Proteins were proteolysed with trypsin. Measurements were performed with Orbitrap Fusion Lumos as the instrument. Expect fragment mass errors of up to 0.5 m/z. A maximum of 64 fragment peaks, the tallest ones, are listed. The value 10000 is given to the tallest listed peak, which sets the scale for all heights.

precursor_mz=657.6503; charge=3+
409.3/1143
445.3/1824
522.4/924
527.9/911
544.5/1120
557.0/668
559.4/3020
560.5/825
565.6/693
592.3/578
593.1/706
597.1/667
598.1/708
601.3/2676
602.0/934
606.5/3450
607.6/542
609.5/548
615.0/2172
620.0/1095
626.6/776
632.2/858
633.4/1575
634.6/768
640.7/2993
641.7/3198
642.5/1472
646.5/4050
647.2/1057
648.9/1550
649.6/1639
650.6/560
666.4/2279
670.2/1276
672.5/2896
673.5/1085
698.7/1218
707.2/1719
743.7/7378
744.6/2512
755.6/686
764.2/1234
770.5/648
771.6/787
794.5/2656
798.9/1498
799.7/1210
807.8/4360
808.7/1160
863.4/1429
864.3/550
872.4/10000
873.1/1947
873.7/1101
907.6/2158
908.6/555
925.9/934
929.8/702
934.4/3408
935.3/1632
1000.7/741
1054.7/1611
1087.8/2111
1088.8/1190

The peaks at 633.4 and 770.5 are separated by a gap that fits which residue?
Observed 137.1, residue mass 137.1, matched to histidine (H).

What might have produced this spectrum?
NNEQFHPDFVAINPNSK
Est. probability: 0.99

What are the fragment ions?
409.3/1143 unassigned
445.3/1824 y4
522.4/924 unassigned
527.9/911 unassigned
544.5/1120 unassigned
557.0/668 unassigned
559.4/3020 y5
560.5/825 y5 iso1
565.6/693 b9(2+)
592.3/578 unassigned
593.1/706 unassigned
597.1/667 unassigned
598.1/708 unassigned
601.3/2676 unassigned
602.0/934 unassigned
606.5/3450 unassigned
607.6/542 unassigned
609.5/548 unassigned
615.0/2172 b10(2+)
620.0/1095 unassigned
626.6/776 unassigned
632.2/858 unassigned
633.4/1575 b5
634.6/768 b5 iso1
640.7/2993 unassigned
641.7/3198 unassigned
642.5/1472 unassigned
646.5/4050 unassigned
647.2/1057 unassigned
648.9/1550 unassigned
649.6/1639 unassigned
650.6/560 unassigned
666.4/2279 unassigned
670.2/1276 y12(2+)
672.5/2896 y6
673.5/1085 y6 iso1
698.7/1218 unassigned
707.2/1719 b12(2+)
743.7/7378 y13(2+) or y7
744.6/2512 unassigned
755.6/686 unassigned
764.2/1234 b13(2+)
770.5/648 b6
771.6/787 unassigned
794.5/2656 unassigned
798.9/1498 unassigned
799.7/1210 unassigned
807.8/4360 y14(2+)
808.7/1160 unassigned
863.4/1429 unassigned
864.3/550 unassigned
872.4/10000 y15(2+)
873.1/1947 unassigned
873.7/1101 unassigned
907.6/2158 unassigned
908.6/555 unassigned
925.9/934 unassigned
929.8/702 unassigned
934.4/3408 unassigned
935.3/1632 unassigned
1000.7/741 unassigned
1054.7/1611 unassigned
1087.8/2111 unassigned
1088.8/1190 unassigned

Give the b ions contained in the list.
b5, b6, b9, b10, b12 and b13.

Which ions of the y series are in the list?
y4, y5, y6, y12, y14 and y15.